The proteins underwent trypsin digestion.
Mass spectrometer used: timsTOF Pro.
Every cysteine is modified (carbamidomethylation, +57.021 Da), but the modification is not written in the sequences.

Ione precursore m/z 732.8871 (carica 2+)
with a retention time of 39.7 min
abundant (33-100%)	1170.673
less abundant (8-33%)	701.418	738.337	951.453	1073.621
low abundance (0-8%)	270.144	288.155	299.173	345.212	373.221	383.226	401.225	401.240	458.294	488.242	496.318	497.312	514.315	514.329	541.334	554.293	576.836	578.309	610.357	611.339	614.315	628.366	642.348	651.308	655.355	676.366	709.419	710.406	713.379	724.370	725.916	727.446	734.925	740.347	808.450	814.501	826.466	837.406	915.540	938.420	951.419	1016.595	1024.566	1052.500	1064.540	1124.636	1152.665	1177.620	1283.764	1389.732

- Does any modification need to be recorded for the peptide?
  No reportable modification.

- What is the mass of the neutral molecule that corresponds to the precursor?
  The calculation (m/z − 1.00728) × 2 returns 1463.760 Da.

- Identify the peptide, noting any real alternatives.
    SVTLLNVSYDPTR: 0.99

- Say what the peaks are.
  y3: 373.221
y4: 488.242
y5: 651.308
y6: 738.337
y7: 837.406
y8: 951.453
y9: 1064.540
y10: 1177.620
b3: 288.155
b4: 401.240
b5: 514.329
b6: 628.366
b7: 727.446
b3-H2O: 270.144
b4-H2O: 383.226
b5-H2O: 496.318
b6-H2O: 610.357
b6-NH3: 611.339
b7-H2O: 709.419
b7-NH3: 710.406
prec-NH3++: 724.370